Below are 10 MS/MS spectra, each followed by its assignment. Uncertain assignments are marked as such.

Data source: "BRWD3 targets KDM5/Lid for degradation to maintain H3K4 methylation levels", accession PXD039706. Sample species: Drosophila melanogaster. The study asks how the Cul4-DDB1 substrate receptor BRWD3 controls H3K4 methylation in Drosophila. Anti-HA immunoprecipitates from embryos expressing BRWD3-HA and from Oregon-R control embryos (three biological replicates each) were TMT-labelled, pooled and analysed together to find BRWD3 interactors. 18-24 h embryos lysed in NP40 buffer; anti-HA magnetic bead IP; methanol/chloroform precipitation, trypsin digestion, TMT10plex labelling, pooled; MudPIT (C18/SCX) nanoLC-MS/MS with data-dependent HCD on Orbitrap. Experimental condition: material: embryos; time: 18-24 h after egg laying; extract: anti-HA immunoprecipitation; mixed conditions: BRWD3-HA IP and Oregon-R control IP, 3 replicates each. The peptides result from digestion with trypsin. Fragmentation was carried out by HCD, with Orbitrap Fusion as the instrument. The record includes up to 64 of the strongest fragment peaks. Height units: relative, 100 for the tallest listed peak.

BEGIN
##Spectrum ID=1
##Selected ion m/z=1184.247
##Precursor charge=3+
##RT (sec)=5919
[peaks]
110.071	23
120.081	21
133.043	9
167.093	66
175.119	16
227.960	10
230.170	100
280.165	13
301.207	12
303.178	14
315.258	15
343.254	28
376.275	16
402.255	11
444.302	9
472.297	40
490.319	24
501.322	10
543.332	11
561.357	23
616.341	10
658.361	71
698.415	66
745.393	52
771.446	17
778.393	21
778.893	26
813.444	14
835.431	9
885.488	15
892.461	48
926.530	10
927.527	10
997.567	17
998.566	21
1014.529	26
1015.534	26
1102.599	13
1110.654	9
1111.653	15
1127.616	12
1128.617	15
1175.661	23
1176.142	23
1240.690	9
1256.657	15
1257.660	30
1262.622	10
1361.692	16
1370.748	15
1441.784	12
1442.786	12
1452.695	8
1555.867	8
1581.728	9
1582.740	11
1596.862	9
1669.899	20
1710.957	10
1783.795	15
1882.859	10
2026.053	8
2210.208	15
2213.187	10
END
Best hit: [TMT6plex]-ATVEDFPLC[Carbamidomethyl]VH[Carbamidomethyl]LVSDEYEQLSSEALEAGR
ID confidence: 0.85
Other candidates: none in contention
Organism: Drosophila melanogaster
Assigned peaks:
  110.07 imm H
  120.08 imm F
  133.04 imm C(cam)
  175.12 y1
  230.17 intact tag
  301.21 b1
  303.18 y3
  402.26 b2
  501.32 b3
  616.34 y6
  745.39 b5
  778.39 b11(2+)
  778.89 b11(2+) isotope
  892.46 b6
  1014.53 y10-18
  1015.53 y10-18 isotope
  1102.60 b8
  1262.62 b9
  1361.69 b10
  1452.70 y13
  1581.73 y14
  1582.74 y14 isotope
  1783.80 y16
  1882.86 y17

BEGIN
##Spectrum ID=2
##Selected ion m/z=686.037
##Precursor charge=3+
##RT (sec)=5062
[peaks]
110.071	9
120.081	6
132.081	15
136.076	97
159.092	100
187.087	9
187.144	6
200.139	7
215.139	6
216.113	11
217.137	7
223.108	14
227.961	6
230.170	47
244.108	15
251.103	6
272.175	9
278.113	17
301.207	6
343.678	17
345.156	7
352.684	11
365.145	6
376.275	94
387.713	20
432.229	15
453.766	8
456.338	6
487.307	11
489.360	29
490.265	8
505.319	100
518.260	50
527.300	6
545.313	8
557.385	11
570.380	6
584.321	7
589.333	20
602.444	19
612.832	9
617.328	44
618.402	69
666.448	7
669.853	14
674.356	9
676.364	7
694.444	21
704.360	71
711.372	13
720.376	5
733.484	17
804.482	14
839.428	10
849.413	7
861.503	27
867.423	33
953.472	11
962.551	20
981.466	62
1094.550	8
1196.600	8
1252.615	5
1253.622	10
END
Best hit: [TMT6plex]-AGC[Carbamidomethyl]VSYNITGWLEK[TMT6plex]
ID confidence: 0.99
Other candidates: none in contention
Assigned peaks:
  136.08 imm Y
  159.09 imm W
  187.14 internal-IT-28
  215.14 internal-IT
  216.11 internal-GW-28
  223.11 internal-SY-28
  230.17 intact tag
  244.11 internal-GW
  251.10 internal-SY
  278.11 internal-YN
  301.21 b1
  345.16 internal-TGW
  365.15 internal-SYN
  376.28 y1
  487.31 y2-18
  490.27 a3
  505.32 y2
  518.26 b3
  589.33 a4
  617.33 b4
  618.40 y3
  676.36 a5
  704.36 b5
  804.48 y4
  839.43 a6
  849.41 b6-18
  861.50 y5
  867.42 b6
  953.47 a7
  962.55 y6
  981.47 b7
  1094.55 b8
  1252.62 b10

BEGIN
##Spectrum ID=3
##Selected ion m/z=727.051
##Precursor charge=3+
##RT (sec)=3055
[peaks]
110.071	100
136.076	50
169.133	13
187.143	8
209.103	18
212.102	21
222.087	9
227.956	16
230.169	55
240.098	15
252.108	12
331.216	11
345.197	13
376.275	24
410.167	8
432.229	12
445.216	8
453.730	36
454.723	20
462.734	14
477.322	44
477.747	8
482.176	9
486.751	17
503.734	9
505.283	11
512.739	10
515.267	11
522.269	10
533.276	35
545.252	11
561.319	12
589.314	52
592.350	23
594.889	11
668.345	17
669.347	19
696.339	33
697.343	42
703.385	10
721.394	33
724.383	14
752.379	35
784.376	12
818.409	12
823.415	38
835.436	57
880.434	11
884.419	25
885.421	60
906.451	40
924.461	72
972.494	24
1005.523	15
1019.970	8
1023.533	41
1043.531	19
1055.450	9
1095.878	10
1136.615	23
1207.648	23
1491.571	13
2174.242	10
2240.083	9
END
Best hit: [TMT6plex]-TSGNYATVIAHNQ[Deamidated]DTK[TMT6plex]
ID confidence: 0.98
Other candidates: none in contention
Assigned peaks:
  110.07 imm H
  136.08 imm Y
  209.10 internal-AH
  230.17 intact tag
  252.11 internal-HN
  331.22 b1
  376.28 y1
  477.32 y2
  477.75 y6-18(2+)
  486.75 y6(2+)
  522.27 y7(2+)
  561.32 a4
  589.31 b4
  592.35 y3
  703.39 y4-18
  721.39 y4
  724.38 a5
  752.38 b5
  818.41 y5-17
  823.42 b6
  835.44 y5
  906.45 b7-18
  924.46 b7
  972.49 y6
  1005.52 b8-18
  1023.53 b8
  1043.53 y7
  1136.62 b9
  1207.65 b10

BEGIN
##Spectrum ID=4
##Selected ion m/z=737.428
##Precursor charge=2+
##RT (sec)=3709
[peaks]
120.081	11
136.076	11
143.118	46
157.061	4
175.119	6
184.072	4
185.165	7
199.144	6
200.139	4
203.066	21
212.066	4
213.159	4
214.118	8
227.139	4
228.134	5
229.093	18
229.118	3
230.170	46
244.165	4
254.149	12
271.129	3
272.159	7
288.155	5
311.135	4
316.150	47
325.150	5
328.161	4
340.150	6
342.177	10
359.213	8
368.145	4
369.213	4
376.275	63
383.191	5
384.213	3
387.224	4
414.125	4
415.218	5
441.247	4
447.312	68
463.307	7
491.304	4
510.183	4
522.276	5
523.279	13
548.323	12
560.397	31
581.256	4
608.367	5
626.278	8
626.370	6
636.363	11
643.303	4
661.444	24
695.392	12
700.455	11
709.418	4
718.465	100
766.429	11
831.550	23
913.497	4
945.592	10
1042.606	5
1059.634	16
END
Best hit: SDLVNNLGTIAK[TMT6plex]
ID confidence: 0.99
Other candidates: none in contention
Organism: Drosophila melanogaster
Assigned peaks:
  185.17 internal-LV-28
  200.14 internal-NL-28
  203.07 b2
  213.16 internal-LV
  214.12 internal-VN
  228.13 internal-NL
  229.09 internal-NN
  229.12 internal-DL
  230.17 intact tag
  254.15 internal-LGT-18
  272.16 internal-LGT
  288.16 a3
  316.15 b3
  328.16 internal-VNN
  342.18 internal-NNL
  376.28 y1
  387.22 a4
  415.22 b4
  441.25 internal-LVNN
  447.31 y2
  560.40 y3
  626.28 b6-17
  643.30 b6
  661.44 y4
  700.46 y5-18
  718.47 y5
  831.55 y6
  945.59 y7
  1042.61 y8-17
  1059.63 y8

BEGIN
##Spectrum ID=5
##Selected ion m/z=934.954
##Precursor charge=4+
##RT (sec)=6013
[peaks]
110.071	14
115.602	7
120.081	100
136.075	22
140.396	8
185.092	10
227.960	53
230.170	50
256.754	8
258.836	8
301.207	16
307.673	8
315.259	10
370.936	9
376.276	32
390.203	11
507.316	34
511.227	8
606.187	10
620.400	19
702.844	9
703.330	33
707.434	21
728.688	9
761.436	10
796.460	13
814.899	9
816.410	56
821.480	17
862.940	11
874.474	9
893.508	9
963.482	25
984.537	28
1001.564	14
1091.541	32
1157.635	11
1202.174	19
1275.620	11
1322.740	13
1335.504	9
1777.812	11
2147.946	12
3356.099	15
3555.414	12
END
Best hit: [TMT6plex]-C[Carbamidomethyl]PESLFQPSFLGM[Oxidation]ESC[Carbamidomethyl]GIHETVYNSIMK[TMT6plex] with an M+1 precursor
ID confidence: 0.80
Other candidates: [TMT6plex]-C[Carbamidomethyl]PESLFQPSFLGMESC[Carbamidomethyl]GIH[Oxidation]ETVYNSIMK[TMT6plex] with an M+1 precursor 0.05
These differ only in where the modification sits.
Assigned peaks (first sequence):
  110.07 imm H
  120.08 imm F
  136.08 imm Y
  185.09 internal-PS
  230.17 intact tag
  376.28 y1
  390.20 b1
  507.32 y2
  620.40 y3
  703.33 b4
  707.43 y4
  816.41 b5
  821.48 y5
  963.48 b6
  984.54 y6
  1091.54 b7
  1275.62 b9

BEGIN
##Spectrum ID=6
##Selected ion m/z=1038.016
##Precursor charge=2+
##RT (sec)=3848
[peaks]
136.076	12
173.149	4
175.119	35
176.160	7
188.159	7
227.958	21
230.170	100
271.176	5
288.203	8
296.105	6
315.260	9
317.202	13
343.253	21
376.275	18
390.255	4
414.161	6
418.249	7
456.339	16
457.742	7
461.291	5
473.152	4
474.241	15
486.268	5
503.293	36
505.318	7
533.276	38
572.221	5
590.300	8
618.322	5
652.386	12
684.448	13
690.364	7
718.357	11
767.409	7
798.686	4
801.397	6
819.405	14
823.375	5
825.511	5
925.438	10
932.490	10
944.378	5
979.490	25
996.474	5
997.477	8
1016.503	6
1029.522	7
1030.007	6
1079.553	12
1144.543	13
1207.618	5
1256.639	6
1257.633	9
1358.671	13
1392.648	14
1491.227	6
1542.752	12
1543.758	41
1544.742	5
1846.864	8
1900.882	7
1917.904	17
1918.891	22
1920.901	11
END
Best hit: [TMT6plex]-STDGQTLFAGYSDNTIR
ID confidence: 0.99
Other candidates: none in contention
Organism: Drosophila melanogaster
Assigned peaks:
  136.08 imm Y
  175.12 y1
  230.17 intact tag
  271.18 y2-17
  288.20 y2
  317.20 b1
  390.26 a2
  418.25 b2
  486.27 y4-17
  503.29 y4
  533.28 b3
  590.30 b4
  618.32 y5
  690.36 a5
  718.36 b5
  801.40 b6-18
  819.41 b6
  925.44 y8
  932.49 b7
  996.47 y9
  1079.55 b8
  1207.62 b10
  1256.64 y11
  1542.75 y14

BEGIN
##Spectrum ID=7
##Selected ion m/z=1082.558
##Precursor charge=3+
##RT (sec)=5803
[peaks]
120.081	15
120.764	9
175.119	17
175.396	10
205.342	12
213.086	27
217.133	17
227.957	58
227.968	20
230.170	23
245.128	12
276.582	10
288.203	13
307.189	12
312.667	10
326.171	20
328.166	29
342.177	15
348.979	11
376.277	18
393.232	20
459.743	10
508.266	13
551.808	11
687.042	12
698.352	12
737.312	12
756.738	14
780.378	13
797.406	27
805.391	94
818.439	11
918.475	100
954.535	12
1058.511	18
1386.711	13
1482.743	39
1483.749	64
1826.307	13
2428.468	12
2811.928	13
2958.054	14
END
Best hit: [TMT6plex]-YPAEDLPFTESGLIPDIVFNPHGFPSR with an M+1 precursor
ID confidence: 0.90
Other candidates: none in contention
Organism: Drosophila melanogaster
Assigned peaks:
  120.08 imm F
  175.12 y1
  213.09 internal-PD
  217.13 internal-PF-28
  230.17 intact tag
  245.13 internal-PF
  326.17 internal-DLP
  342.18 y3-17
  393.23 b1
  780.38 y7-17
  797.41 y7
  805.39 b5
  918.48 b6
  1058.51 y9
  1482.74 y13
  1483.75 b25-17(2+)

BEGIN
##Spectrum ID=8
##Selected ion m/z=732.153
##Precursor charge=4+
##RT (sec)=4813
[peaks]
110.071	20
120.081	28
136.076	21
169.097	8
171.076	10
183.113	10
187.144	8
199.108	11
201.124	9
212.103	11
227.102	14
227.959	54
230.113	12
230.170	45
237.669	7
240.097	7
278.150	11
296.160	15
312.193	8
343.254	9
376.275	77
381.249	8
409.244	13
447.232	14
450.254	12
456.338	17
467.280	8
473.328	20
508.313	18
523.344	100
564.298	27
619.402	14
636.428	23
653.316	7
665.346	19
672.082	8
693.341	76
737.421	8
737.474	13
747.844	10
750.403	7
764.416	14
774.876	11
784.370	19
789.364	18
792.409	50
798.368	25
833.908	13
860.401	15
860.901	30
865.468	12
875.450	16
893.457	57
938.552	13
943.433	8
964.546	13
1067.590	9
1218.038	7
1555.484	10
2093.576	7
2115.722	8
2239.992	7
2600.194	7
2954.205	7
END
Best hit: [TMT6plex]-GYNEVTPPTLVQTQVEGGSTLFK[TMT6plex] with an M+2 precursor
ID confidence: 0.98
Other candidates: none in contention
Organism: Drosophila melanogaster
Assigned peaks:
  120.08 imm F
  136.08 imm Y
  183.11 internal-VT-18
  199.11 internal-TP
  201.12 internal-VT
  212.10 internal-QT-18
  230.11 internal-QT
  230.17 intact tag
  278.15 internal-TPP-18
  296.16 internal-TPP
  312.19 internal-PTL
  376.28 y1
  409.24 internal-PPTL
  450.25 b2
  508.31 internal-PPTLV
  523.34 y2
  564.30 b3
  619.40 y3-17
  636.43 y3
  665.35 a4
  693.34 b4
  737.47 y4
  764.42 a5
  792.41 b5
  875.45 b6-18
  893.46 b6
  938.55 y7
  1067.59 y8

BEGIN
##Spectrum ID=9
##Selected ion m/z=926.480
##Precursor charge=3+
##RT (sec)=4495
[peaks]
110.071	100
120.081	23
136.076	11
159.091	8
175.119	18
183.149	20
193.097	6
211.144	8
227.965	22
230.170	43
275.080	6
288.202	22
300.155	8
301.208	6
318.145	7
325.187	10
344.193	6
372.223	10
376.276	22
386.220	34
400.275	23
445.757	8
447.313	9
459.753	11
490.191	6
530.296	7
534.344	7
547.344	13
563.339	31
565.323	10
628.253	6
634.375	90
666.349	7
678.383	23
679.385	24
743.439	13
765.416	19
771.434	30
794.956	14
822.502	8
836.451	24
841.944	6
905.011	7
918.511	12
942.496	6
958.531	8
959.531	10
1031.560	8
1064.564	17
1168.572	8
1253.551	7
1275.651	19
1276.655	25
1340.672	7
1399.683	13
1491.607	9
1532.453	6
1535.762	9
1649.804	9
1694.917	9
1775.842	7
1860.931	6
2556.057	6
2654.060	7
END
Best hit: [TMT6plex]-AVYAHFPINC[Carbamidomethyl]VTSENNTVIEIR with an M+1 precursor
ID confidence: 0.70
Other candidates: [TMT6plex]-AVYAHFPIN[Deamidated]C[Carbamidomethyl]VTSENNTVIEIR 0.10
Organism: Drosophila melanogaster
Assigned peaks (first sequence):
  110.07 imm H
  120.08 imm F
  136.08 imm Y
  175.12 y1
  183.15 internal-PI-28
  211.14 internal-PI
  230.17 intact tag
  275.08 internal-NC[Carbamidomethyl]
  288.20 y2
  301.21 b1
  325.19 internal-PIN
  386.22 b5(2+)
  400.28 b2
  459.75 b6(2+)
  563.34 b3
  634.38 b4
  743.44 a5
  771.43 b5
  918.51 b6
  958.53 y8
  959.53 y8 isotope
  1275.65 y11
  1276.66 y11 isotope

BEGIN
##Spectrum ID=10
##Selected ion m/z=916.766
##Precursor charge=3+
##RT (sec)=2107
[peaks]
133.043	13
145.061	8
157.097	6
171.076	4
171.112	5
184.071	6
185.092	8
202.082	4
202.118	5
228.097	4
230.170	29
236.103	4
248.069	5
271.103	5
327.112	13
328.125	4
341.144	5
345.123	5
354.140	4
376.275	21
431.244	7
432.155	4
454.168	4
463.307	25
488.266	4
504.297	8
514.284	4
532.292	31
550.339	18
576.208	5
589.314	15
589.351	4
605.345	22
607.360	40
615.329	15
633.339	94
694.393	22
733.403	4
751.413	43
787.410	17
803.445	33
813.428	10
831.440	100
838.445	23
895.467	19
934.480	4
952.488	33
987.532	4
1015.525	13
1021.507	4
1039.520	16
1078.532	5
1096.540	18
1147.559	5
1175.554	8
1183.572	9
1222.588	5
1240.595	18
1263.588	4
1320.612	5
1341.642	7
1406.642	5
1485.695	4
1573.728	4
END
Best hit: [TMT6plex]-GGSTTPTPSC[Carbamidomethyl]SGSTGSGSGGSGSGSSK[TMT6plex] with an M+1 precursor
ID confidence: 0.99
Other candidates: none in contention
Organism: Drosophila melanogaster
Assigned peaks:
  133.04 imm C(cam)
  145.06 internal-GS
  157.10 internal-PS-28
  184.07 internal-GSG-18
  185.09 internal-PS
  202.08 internal-GSG
  230.17 intact tag
  248.07 internal-SC[Carbamidomethyl]
  327.11 internal-PSC[Carbamidomethyl]-18
  345.12 internal-PSC[Carbamidomethyl]
  376.28 y1
  431.24 b3
  432.16 internal-PSC[Carbamidomethyl]S
  463.31 y2
  504.30 a4
  514.28 b4-18
  532.29 b4
  550.34 y3
  576.21 internal-PSC[Carbamidomethyl]SGS
  589.35 y4-18
  605.35 a5
  607.36 y4
  615.33 b5-18
  633.34 b5
  694.39 y5
  733.40 y6-18
  751.41 y6
  803.45 a7
  813.43 b7-18
  831.44 b7
  838.45 y7
  895.47 y8
  934.48 y9-18
  952.49 y9
  987.53 a9
  1015.53 b9
  1021.51 y10-18
  1039.52 y10
  1078.53 y11-18
  1096.54 y11
  1147.56 a10
  1175.55 b10
  1183.57 y12
  1222.59 y13-18
  1240.60 y13
  1341.64 y14
  1406.64 b13
  1485.70 y16